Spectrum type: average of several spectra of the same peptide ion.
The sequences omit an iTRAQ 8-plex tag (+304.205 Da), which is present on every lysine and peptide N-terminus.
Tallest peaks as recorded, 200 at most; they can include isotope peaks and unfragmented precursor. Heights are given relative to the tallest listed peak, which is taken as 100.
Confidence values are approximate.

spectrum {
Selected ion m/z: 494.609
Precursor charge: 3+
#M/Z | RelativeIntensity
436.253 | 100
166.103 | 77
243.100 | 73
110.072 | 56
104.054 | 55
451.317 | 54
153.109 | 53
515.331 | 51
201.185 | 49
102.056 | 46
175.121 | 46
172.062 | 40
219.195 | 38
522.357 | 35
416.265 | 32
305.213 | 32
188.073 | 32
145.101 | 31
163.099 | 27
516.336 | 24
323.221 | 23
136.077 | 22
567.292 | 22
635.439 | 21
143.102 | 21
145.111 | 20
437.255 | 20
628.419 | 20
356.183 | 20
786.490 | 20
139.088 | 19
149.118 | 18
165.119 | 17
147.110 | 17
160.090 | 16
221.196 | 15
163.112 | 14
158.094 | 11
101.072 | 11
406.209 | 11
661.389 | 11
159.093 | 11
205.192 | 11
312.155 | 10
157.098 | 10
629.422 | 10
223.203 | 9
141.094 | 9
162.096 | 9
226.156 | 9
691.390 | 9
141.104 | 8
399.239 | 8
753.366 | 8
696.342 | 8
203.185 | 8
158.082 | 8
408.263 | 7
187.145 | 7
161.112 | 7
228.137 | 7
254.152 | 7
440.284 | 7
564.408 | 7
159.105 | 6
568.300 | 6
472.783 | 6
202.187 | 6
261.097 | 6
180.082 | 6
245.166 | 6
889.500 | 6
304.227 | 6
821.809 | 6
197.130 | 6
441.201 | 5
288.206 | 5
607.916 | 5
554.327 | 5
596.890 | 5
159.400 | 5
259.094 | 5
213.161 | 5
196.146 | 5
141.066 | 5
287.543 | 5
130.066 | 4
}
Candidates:
#1 MMEGTLVQIR: 99%
Mods: only the fixed ones
Formula: C56[13C]7H112N17[15N]O18S2
Theoretical neutral mass: 1480.8049 Da
Bond coverage: 9 of 9
From protein: Fumarate reductase flavoprotein subunit (frdA, P00363)
Protein positions: 176-185
Organism: Escherichia coli
Labelled peaks: 436.253 b1, 104.054 immonium M, 515.331 y4, 102.056 immonium E, 175.121 y1, 416.265 y3, 305.213 tag ion, 516.336 y4 iso1, 567.292 b2, 437.255 b1 iso1, 628.419 y5, 786.490 y7, 158.094 y1-NH3, 101.072 immonium Q, 629.422 y5 iso1, 399.239 y3-NH3, 753.366 b4, 696.342 b3, 408.263 a1, 568.300 b2 iso1, 288.206 y2

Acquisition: In terms of species, the sample is from Escherichia coli. Fragmentation | HCD.